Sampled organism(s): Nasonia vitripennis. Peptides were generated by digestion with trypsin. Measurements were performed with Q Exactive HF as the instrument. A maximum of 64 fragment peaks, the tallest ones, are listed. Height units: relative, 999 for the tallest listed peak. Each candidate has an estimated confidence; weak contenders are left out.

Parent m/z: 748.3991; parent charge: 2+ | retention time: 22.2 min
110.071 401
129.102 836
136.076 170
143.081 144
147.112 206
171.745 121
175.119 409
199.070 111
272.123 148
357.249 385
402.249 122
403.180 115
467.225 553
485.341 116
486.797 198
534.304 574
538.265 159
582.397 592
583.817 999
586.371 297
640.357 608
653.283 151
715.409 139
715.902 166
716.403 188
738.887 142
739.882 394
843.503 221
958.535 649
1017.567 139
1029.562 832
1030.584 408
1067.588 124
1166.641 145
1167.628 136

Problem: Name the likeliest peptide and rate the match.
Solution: SELHADKEALVQR [99%]

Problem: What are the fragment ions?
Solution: imm. H = 110.071, y1 = 175.119, b2-H2O = 199.070, y3 = 402.249, b4 = 467.225, b5 = 538.265, y10++ = 583.817, y5 = 586.371, y11++ = 640.357, b6 = 653.283, y6 = 715.409, p-NH3++ = 739.882, y7 = 843.503, y8 = 958.535, y9 = 1029.562, y10 = 1166.641

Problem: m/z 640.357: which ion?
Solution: The ion at m/z 640.357 is y11++, corresponding to the last 11 residues (LHADKEALVQR), charge 2+.